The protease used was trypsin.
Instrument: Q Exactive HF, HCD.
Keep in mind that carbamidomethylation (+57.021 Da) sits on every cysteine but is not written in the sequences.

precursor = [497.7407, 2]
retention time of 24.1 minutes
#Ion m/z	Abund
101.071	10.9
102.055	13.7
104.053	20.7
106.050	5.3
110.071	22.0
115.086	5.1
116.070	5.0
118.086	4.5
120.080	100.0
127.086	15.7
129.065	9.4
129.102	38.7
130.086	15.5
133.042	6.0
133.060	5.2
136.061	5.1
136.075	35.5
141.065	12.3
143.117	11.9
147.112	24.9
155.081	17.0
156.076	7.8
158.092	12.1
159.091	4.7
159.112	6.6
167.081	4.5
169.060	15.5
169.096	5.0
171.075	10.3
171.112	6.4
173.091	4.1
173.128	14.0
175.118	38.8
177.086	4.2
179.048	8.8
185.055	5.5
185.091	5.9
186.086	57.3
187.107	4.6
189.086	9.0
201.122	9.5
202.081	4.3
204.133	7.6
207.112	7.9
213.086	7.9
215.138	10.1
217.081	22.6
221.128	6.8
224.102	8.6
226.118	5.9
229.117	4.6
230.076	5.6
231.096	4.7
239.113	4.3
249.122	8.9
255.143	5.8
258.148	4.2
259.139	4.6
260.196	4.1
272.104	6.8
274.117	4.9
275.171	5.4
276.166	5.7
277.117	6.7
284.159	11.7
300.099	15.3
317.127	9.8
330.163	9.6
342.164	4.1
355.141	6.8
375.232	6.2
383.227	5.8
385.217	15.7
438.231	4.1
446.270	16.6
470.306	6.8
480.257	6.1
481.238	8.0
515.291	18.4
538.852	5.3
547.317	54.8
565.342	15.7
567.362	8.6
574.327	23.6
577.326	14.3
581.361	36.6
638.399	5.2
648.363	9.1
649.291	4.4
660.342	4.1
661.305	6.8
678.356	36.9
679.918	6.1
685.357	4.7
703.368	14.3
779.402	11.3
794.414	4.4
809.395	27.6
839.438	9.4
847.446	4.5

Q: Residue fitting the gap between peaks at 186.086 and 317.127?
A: The distance between the peaks is 131.041, which fits the residue mass of methionine (M), 131.040.

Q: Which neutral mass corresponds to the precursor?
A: 993.467 Da = 2 × (m/z − 1.00728).

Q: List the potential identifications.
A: {"ANMMTAVTR": 0.99}

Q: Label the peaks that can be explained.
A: {"imm. M": 104.053, "a2": 158.092, "b2-NH3": 169.060, "y1": 175.118, "b2": 186.086, "y2-NH3": 259.139, "y2": 276.166, "b3-NH3": 300.099, "b3": 317.127, "y3": 375.232, "y4": 446.270, "y5": 547.317, "y6-H2O": 660.342, "y6": 678.356, "y7": 809.395}

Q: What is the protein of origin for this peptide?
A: Protein LONG AFTER FAR-RED 3-like (LOC116297301, A0A6P8I8H4, Actinia tenebrosa), residues 509 to 517 (not unique: other genes encoding it, 1).

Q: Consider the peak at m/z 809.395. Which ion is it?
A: You are looking at y7 at m/z 809.395, which corresponds to the last 7 residues (MMTAVTR), charge 1+.

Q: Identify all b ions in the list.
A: b2 and b3.